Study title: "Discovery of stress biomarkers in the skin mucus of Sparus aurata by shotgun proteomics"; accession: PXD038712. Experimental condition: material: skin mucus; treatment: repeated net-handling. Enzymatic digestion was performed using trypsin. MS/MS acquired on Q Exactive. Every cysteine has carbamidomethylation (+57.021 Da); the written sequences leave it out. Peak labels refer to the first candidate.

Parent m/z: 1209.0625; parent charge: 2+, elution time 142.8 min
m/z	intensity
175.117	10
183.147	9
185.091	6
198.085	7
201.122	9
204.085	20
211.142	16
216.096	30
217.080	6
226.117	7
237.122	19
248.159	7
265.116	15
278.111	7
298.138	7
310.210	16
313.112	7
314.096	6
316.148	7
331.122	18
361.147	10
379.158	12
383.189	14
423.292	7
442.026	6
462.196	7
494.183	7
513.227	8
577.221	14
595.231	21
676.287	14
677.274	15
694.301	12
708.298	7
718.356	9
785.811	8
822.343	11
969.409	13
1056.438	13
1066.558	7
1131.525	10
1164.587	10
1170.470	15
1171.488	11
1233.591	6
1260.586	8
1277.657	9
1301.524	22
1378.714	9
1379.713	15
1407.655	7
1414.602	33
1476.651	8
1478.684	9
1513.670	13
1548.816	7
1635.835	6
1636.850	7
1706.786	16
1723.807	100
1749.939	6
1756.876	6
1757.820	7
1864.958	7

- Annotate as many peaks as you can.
  - y2 +TK, 248.159
- y6, 708.298
- y7 +N, 822.343
- y8 +F, 969.409
- y9 +S, 1056.438
- y11 +MN, 1301.524
- y12 +L, 1414.602
- y13 +V, 1513.670
- y15 +PL, 1723.807
- b2 +TY, 265.116
- b3 +N, 379.158
- b5 +TD, 595.231
- b6 +V, 694.301
- y15-NH3, 1706.786
- b3-H2O, 361.147
- b4-H2O, 462.196
- b5-H2O, 577.221
- b6-H2O, 676.287
- b6-NH3, 677.274
- a2, 237.122
- int PL-CO, 183.147
- int NT-H2O, 198.085
- int PL, 211.142
- int NT, 216.096
- int TD, 217.080
- int YN, 278.111
- int TDV-H2O, 298.138
- int VPL, 310.210
- int NTD-H2O, 313.112
- int TDV, 316.148
- int NTD, 331.122
- int PLVL, 423.292
- int YNTD, 494.183

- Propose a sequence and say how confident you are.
  TYNTDVPLVLMNSFNTDEDTK (99%)

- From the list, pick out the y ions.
  y2, y6, y7, y8, y9, y11, y12, y13 and y15.

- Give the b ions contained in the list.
  b2, b3, b5 and b6.

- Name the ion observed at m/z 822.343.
  m/z 822.343 is labelled y7, which refers to the last 7 residues (NTDEDTK), charge 1+.